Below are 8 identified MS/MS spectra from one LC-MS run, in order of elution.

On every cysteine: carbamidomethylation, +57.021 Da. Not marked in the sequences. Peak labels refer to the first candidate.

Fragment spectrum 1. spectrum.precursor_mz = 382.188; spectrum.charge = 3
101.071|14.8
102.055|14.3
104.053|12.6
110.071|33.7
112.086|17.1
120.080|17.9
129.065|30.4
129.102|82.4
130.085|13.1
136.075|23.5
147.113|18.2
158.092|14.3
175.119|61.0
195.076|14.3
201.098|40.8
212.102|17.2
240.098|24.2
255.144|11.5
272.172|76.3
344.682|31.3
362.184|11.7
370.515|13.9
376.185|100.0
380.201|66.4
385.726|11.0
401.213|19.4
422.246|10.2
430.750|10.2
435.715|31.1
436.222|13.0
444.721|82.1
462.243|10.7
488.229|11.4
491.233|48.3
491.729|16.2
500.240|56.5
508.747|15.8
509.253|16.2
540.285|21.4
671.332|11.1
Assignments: 175.12 (y1) | 272.17 (y2) | 401.21 (y3) | 344.68 (y5^2+) | 380.20 (y6^2+) | 444.72 (y7^2+) | 508.75 (y8^2+) | 158.09 (y1-NH3) | 255.14 (y2-NH3) | 540.29 (y4-NH3) | 671.33 (y5-NH3) | 435.72 (y7-H2O^2+) | 500.24 (y8-NH3^2+) | 240.10 (b2-NH3) | 101.07 (a1) | 376.19 (precursor-H2O^3+) | 488.23 (EAMR internal) | 102.06 (imm. E) | 104.05 (imm. M) | 112.09 (imm. R-NH3) | 509.25 (y8^2+ isotope)
Proposed peptides:
1) QQEAMREPR - very strong, 99%
Bond coverage: 7 of 8 | Measured neutral mass: 1143.542 Da

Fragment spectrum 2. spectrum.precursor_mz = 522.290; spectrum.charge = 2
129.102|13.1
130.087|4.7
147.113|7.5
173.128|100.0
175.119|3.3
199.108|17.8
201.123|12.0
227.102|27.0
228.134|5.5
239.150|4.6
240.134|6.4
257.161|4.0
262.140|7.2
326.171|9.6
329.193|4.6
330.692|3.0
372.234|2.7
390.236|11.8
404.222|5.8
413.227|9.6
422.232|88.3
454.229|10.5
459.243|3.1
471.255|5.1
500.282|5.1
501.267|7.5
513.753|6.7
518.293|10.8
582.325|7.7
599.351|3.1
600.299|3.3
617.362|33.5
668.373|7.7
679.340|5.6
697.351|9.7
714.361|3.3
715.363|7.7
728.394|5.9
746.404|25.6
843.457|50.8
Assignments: 147.11 (y1) | 262.14 (y2) | 390.24 (y3) | 518.29 (y4) | 617.36 (y5) | 746.40 (y6) | 843.46 (y7) | 422.23 (y7^2+) | 201.12 (b2) | 129.10 (y1-H2O) | 130.09 (y1-NH3) | 500.28 (y4-H2O) | 501.27 (y4-NH3) | 599.35 (y5-H2O) | 728.39 (y6-H2O) | 413.23 (y7-H2O^2+) | 173.13 (a2) | 199.11 (PE-CO internal) | 227.10 (PE internal) | 228.13 (VQ internal) | 257.16 (QK internal) | 326.17 (PEV internal) | 454.23 (PEVQ internal) | 471.26 (VQKD internal) | 582.33 (PEVQK internal) | 697.35 (PEVQKD internal)
Proposed peptides:
1) SLPEVQKDK - very strong, 99%
Bond coverage: 7 of 8 | Measured neutral mass: 1042.565 Da

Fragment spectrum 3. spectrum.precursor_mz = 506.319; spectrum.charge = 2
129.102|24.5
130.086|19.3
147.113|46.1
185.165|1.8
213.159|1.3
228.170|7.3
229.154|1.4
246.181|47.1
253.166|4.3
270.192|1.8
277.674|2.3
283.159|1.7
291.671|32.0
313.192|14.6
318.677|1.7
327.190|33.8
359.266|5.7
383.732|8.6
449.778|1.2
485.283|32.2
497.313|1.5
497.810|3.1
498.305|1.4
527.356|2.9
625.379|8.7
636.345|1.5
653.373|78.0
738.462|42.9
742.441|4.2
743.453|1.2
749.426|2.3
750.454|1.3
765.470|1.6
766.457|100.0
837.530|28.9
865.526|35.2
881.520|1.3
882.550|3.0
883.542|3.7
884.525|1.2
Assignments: 147.11 (y1) | 246.18 (y2) | 359.27 (y3) | 527.36 (y5) | 742.44 (y7) | 449.78 (y8^2+) | 270.19 (b2) | 485.28 (b4) | 291.67 (b5^2+) | 653.37 (b6) | 327.19 (b6^2+) | 766.46 (b7) | 383.73 (b7^2+) | 865.53 (b8) | 129.10 (y1-H2O) | 130.09 (y1-NH3) | 228.17 (y2-H2O) | 229.15 (y2-NH3) | 881.52 (y8-NH3) | 253.17 (b2-NH3) | 283.16 (b5-NH3^2+) | 636.35 (b6-NH3) | 318.68 (b6-NH3^2+) | 749.43 (b7-NH3) | 625.38 (a6) | 738.46 (a7) | 837.53 (a8) | 497.31 (precursor-H2O^2+) | 497.81 (precursor-NH3^2+) | 185.17 (IV-CO internal) | 213.16 (IV internal)
Proposed peptides:
1) IRTNPAIVK - very strong, 99%
Bond coverage: 7 of 8 | Measured neutral mass: 1010.623 Da

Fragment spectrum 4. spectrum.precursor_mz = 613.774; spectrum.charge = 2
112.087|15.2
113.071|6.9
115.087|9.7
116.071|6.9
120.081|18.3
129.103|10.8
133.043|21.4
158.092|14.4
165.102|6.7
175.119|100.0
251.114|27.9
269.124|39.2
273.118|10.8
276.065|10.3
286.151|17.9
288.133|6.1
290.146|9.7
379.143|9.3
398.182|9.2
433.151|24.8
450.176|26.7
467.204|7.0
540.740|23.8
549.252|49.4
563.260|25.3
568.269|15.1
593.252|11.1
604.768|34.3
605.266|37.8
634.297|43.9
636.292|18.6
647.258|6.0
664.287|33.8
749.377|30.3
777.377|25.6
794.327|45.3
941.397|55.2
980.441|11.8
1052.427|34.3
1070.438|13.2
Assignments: 175.12 (y1) | 290.15 (y2) | 450.18 (y3) | 563.26 (y4) | 634.30 (y5) | 794.33 (y6) | 941.40 (y7) | 549.25 (y8^2+) | 286.15 (b2) | 593.25 (b4) | 664.29 (b5) | 777.38 (b6) | 1052.43 (b8) | 158.09 (y1-NH3) | 273.12 (y2-NH3) | 433.15 (y3-NH3) | 540.74 (y8-NH3^2+) | 269.12 (b2-NH3) | 647.26 (b5-NH3) | 636.29 (a5) | 749.38 (a6) | 604.77 (precursor-H2O^2+) | 605.27 (precursor-NH3^2+) | 276.07 (CD internal) | 379.14 (FCA internal) | 112.09 (imm. R-NH3) | 120.08 (imm. F) | 133.04 (imm. C(cam))
Proposed peptides:
1) ERFCAICDR - very strong, 99%
Bond coverage: 8 of 8 | Measured neutral mass: 1225.533 Da

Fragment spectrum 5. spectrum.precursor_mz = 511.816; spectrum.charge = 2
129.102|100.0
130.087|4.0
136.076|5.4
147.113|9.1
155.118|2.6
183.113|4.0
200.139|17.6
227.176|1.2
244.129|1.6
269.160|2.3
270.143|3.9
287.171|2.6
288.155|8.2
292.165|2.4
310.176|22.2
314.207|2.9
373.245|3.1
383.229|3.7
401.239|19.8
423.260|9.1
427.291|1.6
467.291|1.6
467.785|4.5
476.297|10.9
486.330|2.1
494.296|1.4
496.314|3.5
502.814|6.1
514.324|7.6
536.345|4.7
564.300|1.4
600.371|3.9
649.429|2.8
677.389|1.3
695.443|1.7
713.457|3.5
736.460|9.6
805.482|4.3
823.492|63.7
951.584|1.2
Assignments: 147.11 (y1) | 310.18 (y2) | 423.26 (y3) | 536.35 (y4) | 649.43 (y5) | 736.46 (y6) | 823.49 (y7) | 951.58 (y8) | 476.30 (y8^2+) | 200.14 (b2) | 287.17 (b3) | 600.37 (b6) | 713.46 (b7) | 129.10 (y1-H2O) | 130.09 (y1-NH3) | 292.17 (y2-H2O) | 805.48 (y7-H2O) | 467.29 (y8-H2O^2+) | 467.79 (y8-NH3^2+) | 183.11 (b2-NH3) | 269.16 (b3-H2O) | 270.14 (b3-NH3) | 695.44 (b7-H2O) | 502.81 (precursor-H2O^2+) | 227.18 (LL internal) | 288.16 (SSL internal) | 314.21 (SLL internal) | 401.24 (SSLL internal) | 427.29 (SLLI internal) | 136.08 (imm. Y)
Proposed peptides:
1) AKSSLLIYK - very strong, 99%
Bond coverage: 8 of 8 | Measured neutral mass: 1021.617 Da

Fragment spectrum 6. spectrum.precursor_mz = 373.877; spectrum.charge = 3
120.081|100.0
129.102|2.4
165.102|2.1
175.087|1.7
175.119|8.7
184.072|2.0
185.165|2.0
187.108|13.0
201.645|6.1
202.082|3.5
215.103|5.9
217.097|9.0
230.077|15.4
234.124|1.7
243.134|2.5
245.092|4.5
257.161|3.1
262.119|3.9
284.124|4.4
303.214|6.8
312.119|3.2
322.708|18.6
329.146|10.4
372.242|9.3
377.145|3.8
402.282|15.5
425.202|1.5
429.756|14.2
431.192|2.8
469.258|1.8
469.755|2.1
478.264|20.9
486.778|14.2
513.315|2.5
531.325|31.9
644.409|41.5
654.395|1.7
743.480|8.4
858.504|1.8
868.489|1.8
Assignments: 175.12 (y1) | 303.21 (y2) | 402.28 (y3) | 201.65 (y3^2+) | 531.33 (y4) | 644.41 (y5) | 322.71 (y5^2+) | 743.48 (y6) | 372.24 (y6^2+) | 858.50 (y7) | 429.76 (y7^2+) | 486.78 (y8^2+) | 262.12 (b2) | 377.15 (b3) | 513.32 (y4-H2O) | 257.16 (y4-H2O^2+) | 478.26 (y8-NH3^2+) | 245.09 (b2-NH3) | 234.12 (a2) | 187.11 (DV-CO internal) | 202.08 (ND-CO internal) | 215.10 (DV internal) | 230.08 (ND internal) | 243.13 (LE internal) | 329.15 (NDV internal) | 120.08 (imm. F)
Proposed peptides:
1) FNDVLEVKR - very strong, 99%
Bond coverage: 8 of 8 | Measured neutral mass: 1118.609 Da

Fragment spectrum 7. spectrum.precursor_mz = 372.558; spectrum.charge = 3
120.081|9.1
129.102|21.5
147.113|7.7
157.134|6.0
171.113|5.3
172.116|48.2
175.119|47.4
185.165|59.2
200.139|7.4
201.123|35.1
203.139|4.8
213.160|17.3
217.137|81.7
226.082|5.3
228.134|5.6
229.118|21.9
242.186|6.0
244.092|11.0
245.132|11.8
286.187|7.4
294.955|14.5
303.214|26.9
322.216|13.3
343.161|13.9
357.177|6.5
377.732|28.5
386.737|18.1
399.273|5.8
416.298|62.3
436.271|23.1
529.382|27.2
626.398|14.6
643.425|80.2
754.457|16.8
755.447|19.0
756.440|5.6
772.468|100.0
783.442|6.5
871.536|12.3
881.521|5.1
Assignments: 175.12 (y1) | 303.21 (y2) | 416.30 (y3) | 529.38 (y4) | 643.43 (y5) | 322.22 (y5^2+) | 772.47 (y6) | 386.74 (y6^2+) | 871.54 (y7) | 436.27 (y7^2+) | 245.13 (b2) | 286.19 (y2-NH3) | 399.27 (y3-NH3) | 200.14 (y3-NH3^2+) | 626.40 (y5-NH3) | 754.46 (y6-H2O) | 755.45 (y6-NH3) | 377.73 (y6-H2O^2+) | 217.14 (a2) | 185.17 (LV-CO internal) | 201.12 (VE-CO internal) | 213.16 (LV internal) | 226.08 (EN-H2O internal) | 228.13 (NI internal) | 229.12 (VE internal) | 242.19 (LK internal) | 244.09 (EN internal) | 343.16 (VEN internal) | 357.18 (ENI internal)
Proposed peptides:
1) MLVENILKR - very strong, 99%
Bond coverage: 7 of 8 | Measured neutral mass: 1114.652 Da

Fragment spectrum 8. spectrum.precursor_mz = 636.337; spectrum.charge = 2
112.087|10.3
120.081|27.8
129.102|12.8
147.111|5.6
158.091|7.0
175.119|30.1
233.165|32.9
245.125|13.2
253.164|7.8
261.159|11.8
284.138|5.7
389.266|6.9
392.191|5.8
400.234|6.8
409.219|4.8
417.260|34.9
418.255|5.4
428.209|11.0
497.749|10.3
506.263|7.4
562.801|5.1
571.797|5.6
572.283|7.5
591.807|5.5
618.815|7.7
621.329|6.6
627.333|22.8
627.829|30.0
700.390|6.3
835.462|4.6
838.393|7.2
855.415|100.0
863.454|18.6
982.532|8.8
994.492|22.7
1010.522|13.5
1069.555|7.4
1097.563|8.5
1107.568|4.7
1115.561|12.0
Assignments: 175.12 (y1) | 409.22 (y3) | 572.28 (y4) | 855.42 (y6) | 428.21 (y6^2+) | 506.26 (y7^2+) | 562.80 (y8^2+) | 261.16 (b2) | 417.26 (b3) | 700.39 (b5) | 863.45 (b6) | 1010.52 (b7) | 1097.56 (b8) | 158.09 (y1-NH3) | 245.13 (y2-NH3) | 392.19 (y3-NH3) | 838.39 (y6-NH3) | 994.49 (y7-NH3) | 497.75 (y7-NH3^2+) | 1107.57 (y8-NH3) | 400.23 (b3-NH3) | 233.17 (a2) | 389.27 (a3) | 835.46 (a6) | 982.53 (a7) | 1069.56 (a8) | 627.33 (precursor-H2O^2+) | 627.83 (precursor-NH3^2+) | 284.14 (PW internal) | 112.09 (imm. R-NH3) | 120.08 (imm. F)
Proposed peptides:
1) FLRPWYFSR - very strong, 99%
Bond coverage: 7 of 8 | Measured neutral mass: 1270.659 Da

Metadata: Sample conditions: run type: standard. Peptide fragmentation: HCD. No biological sample was used; the peptides were synthesised.